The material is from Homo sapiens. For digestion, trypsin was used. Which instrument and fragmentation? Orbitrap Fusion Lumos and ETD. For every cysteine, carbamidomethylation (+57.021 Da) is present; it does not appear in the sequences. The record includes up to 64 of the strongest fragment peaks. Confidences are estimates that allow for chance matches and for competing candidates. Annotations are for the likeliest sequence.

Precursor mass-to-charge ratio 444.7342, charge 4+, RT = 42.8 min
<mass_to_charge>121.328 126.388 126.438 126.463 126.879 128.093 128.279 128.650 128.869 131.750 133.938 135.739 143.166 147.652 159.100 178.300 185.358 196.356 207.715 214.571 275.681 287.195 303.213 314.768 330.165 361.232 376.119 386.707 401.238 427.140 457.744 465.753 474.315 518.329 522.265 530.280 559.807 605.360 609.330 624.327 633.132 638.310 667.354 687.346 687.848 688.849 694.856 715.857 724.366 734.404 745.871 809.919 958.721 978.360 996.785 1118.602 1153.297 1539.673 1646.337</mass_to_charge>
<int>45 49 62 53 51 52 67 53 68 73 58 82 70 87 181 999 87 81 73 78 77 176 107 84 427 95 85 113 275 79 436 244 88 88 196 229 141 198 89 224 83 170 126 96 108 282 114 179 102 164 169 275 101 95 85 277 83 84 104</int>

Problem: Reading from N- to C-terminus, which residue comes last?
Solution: R, that is, arginine.

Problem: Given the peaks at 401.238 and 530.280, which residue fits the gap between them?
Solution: Between the peaks lies a gap of 129.042, matching glutamate (E), for which the residue mass is 129.043.

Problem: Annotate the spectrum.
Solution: y2 at 303.213, z1 at 159.100, z2 at 287.195, z3 at 401.238, z4 at 530.280, z5++ at 330.165, z6++ at 386.707, z8++ at 457.744, z9++ at 522.265, c5 at 518.329, c6 at 605.360, c7 at 734.404, c11 at 1118.602, c11++ at 559.807, c12++ at 624.327, c13++ at 688.849, c14++ at 745.871, c15++ at 809.919

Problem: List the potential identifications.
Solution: TKTGISEEAAIEENKR [confident, 99%]

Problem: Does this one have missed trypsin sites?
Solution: No cut occurred after K2 and K15, so the count is 2.